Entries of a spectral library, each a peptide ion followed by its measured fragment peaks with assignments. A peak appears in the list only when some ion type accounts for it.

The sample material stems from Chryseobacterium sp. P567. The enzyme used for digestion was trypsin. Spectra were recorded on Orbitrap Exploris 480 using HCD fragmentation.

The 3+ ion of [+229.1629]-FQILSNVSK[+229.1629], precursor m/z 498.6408
120.081	2	F immonium
174.087	1	internal SN-CO
183.113	2	internal LS-H2O
184.072	1	internal SN-H2O
186.124	7	internal NV-CO
201.124	2	internal LS
202.081	10	internal SN
214.119	1	internal NV
230.170	17	cleaved tag
349.243	2	a1
376.276	27	y1
377.239	11	b1
445.298	2	y2-H2O
463.308	100	y2
477.302	6	a2
505.297	79	b2
544.366	1	y3-H2O
562.376	16	y3
590.386	16	a3
601.356	2	b3-NH3
618.381	71	b3
659.392	4	y4-NH3
676.418	8	y4
703.468	2	a4
731.465	19	b4
745.437	2	y5-H2O
746.424	11	y5-NH3
763.450	15	y5
800.486	11	b5-H2O
818.496	10	b5
904.545	3	a6
914.528	5	b6-H2O
932.539	14	b6
Probability: 99%

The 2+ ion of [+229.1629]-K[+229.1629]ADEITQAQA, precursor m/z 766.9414
200.103	41	y2-H2O
201.087	23	y2-NH3
218.114	13	y2
230.114	10	internal TQ
230.170	33	cleaved tag
272.125	5	y3-NH3
289.150	4	y3
508.313	25	b5 2+
549.833	22	b6-H2O 2+
558.837	47	b6 2+
587.430	8	b1
613.861	35	b7-H2O 2+
622.866	100	b7 2+
649.378	5	b8-H2O 2+
658.385	58	b8 2+
658.456	6	b2
713.904	8	b9-NH3 2+
722.415	22	b9 2+
757.922	7	prec-H2O 2+
758.424	22	prec-NH3 2+
773.490	18	b3
902.538	24	b4
987.623	6	a5
1015.612	22	b5
1098.657	8	b6-H2O
1116.660	16	b6
1244.728	20	b7
1315.759	17	b8
Probability: 90%

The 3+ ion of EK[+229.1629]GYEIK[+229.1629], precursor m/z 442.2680
136.076	100	Y immonium
193.097	21	internal GY-CO
221.092	4	internal GY
230.170	25	cleaved tag
235.152	1	b2-H2O 2+
244.157	1	b2 2+
245.183	1	y2 2+
263.663	1	b3-H2O 2+
265.118	2	internal YE-CO
293.113	2	internal YE
350.134	1	internal GYE
359.250	2	y1-NH3
376.276	80	y1
415.287	4	internal K[+229.1629]G
459.312	1	a2
469.297	12	b2-H2O
487.307	18	b2
489.359	53	y2
516.335	3	a3
526.318	31	b3-H2O
544.329	33	b3
578.351	2	internal K[+229.1629]GY
598.381	3	y6 2+
600.392	15	y3-H2O
618.402	30	y3
679.397	6	a4
689.381	9	b4-H2O
707.391	8	b4
808.439	3	a5
818.423	4	b5-H2O
836.433	6	b5
838.486	1	y5
Probability: 99%

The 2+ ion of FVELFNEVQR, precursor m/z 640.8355
112.087	2	R-NH3 immonium
120.080	100	F immonium
158.092	1	y1-NH3
175.119	16	y1
201.123	3	internal VE-CO
215.139	8	internal EL-CO
219.149	84	a2
225.123	1	internal EL-H2O
228.134	2	internal VQ
229.118	6	internal VE
233.165	2	internal LF-CO
243.133	4	internal EL
244.092	4	internal NE
247.144	34	b2
261.160	2	internal LF
262.118	3	internal FN
286.151	7	y2-NH3
303.177	6	y2
342.202	1	internal VEL
343.160	2	internal NEV
348.192	1	a3
372.192	1	internal ELF-H2O
376.186	14	b3
385.219	2	y3-NH3
390.203	1	internal ELF
391.161	5	internal FNE
402.245	10	y3
489.270	1	b4
490.228	1	internal FNEV
504.245	2	internal ELFN
513.278	1	y4-H2O
531.288	7	y4
628.304	4	y5-NH3
645.330	25	y5
775.371	3	y6-NH3
792.397	47	y6
888.456	2	y7-NH3
905.481	34	y7
1016.513	10	y8-H2O
1017.504	4	y8-NH3
1034.524	65	y8
1133.592	5	y9
Probability: 99%

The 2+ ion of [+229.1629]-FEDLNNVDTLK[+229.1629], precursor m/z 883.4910
120.081	10	F immonium
230.170	100	cleaved tag
349.244	15	a1
376.275	63	y1
377.238	24	b1
478.288	9	a2
489.360	19	y2
506.280	21	b2
590.407	70	y3
621.308	89	b3
705.434	33	y4
734.393	20	b4
804.504	12	y5
848.434	22	b5
874.486	20	prec-H2O 2+
874.977	42	prec-NH3 2+
918.546	9	y6
934.483	3	a6
962.476	28	b6
1015.556	3	y7-NH3
1032.588	18	y7
1043.542	3	b7-H2O
1061.548	17	b7
1145.672	33	y8
1159.549	5	b8-NH3
1176.570	49	b8
1259.611	5	b9-H2O
1277.625	14	b9
1371.719	3	y10-H2O
1372.692	7	b10-H2O
1389.747	11	y10
1390.712	13	b10
Probability: 99%